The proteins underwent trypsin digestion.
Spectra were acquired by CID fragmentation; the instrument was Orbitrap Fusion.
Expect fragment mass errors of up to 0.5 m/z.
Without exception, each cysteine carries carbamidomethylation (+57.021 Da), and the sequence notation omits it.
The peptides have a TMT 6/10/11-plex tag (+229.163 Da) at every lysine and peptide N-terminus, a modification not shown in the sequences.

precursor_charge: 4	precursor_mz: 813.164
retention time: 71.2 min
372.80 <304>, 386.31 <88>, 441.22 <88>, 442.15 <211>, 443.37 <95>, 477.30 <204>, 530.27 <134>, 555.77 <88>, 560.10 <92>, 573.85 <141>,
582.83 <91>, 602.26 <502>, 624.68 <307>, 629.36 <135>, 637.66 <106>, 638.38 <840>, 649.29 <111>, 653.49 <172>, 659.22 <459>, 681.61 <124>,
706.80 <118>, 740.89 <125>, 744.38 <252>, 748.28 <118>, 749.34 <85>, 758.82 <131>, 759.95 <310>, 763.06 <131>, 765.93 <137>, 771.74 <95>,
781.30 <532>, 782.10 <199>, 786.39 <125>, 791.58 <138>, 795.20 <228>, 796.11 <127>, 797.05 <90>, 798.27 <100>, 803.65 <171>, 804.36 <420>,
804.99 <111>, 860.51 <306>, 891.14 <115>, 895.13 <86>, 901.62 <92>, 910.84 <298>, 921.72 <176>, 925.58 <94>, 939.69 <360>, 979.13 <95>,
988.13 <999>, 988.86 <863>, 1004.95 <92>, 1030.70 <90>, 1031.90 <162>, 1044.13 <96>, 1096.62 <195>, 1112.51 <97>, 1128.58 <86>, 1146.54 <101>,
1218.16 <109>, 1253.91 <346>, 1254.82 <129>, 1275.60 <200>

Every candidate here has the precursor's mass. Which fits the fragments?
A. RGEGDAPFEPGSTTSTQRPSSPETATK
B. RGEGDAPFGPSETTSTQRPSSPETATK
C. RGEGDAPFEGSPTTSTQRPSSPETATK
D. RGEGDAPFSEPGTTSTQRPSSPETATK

RGEGDAPFSEPGTTSTQRPSSPETATK, listed as D. Ion types: b and y; matched: 19 for A, 18 for B, 19 for C and 23 for D.

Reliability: firm, 99%
Annotated peaks:
- 988.13: y17 2+
- 638.38: b10 2+
- 659.22: y17 3+
- 939.69: y16 2+
- 1253.91: y22 2+
- 860.51: y14 2+
- 372.80: b5 2+
- 910.84: y15 2+ or b16 2+
- 744.38: b5
- 477.30: y2
- 1275.60: b10
- 573.85: b9 2+ or y9 2+
- 765.93: b13 2+
- 629.36: b4
- 530.27: b8 2+ or y3-H2O
- 649.29: y4
- 1218.16: y21 2+
- 1146.54: y9 or b9
- 901.62: b16-H2O 2+ or b24 3+
- 386.31: b1
- 1128.58: b9-H2O or y9-H2O